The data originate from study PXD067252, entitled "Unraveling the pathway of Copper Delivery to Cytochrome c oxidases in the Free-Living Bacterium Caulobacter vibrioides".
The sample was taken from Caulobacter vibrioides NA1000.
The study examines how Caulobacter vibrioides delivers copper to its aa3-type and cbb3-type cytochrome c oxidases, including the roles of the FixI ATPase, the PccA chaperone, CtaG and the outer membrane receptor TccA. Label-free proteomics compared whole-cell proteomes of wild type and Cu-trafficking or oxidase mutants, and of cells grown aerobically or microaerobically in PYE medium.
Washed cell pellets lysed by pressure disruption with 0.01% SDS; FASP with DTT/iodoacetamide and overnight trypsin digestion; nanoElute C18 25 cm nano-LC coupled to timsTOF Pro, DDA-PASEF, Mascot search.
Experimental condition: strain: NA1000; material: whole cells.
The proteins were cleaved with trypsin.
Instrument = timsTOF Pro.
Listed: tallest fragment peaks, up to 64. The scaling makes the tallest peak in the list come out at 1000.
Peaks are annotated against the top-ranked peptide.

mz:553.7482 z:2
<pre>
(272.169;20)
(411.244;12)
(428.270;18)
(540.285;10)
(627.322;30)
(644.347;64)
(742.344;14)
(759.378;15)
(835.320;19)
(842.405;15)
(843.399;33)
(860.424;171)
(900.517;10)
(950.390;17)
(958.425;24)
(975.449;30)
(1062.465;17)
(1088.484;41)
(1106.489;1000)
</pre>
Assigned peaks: y2 272.169 | y3 428.270 | y5 644.347 | y6 759.378 | y7 860.424 | y8 975.449 | b7 835.320 | y3-NH3 411.244 | y4-NH3 540.285 | y5-NH3 627.322 | y6-NH3 742.344 | y7-H2O 842.405 | y7-NH3 843.399 | y8-NH3 958.425 | parent 1106.489
Proposed peptides: {"MDTDSERPR": "99%"}
PTMs: none
Elemental formula: C42H71N15O18S
Calculated mass: 1105.4822 Da
Error: -0.3 ppm
Share of listed intensity explained: 95%
Cleavages seen: 6 of 8
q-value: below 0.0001
Protein match: General stress protein GsiB (CCNA_01236, A0A0H3C7G4)
Order not fixed by the main ion series: S5-E6, P8-R9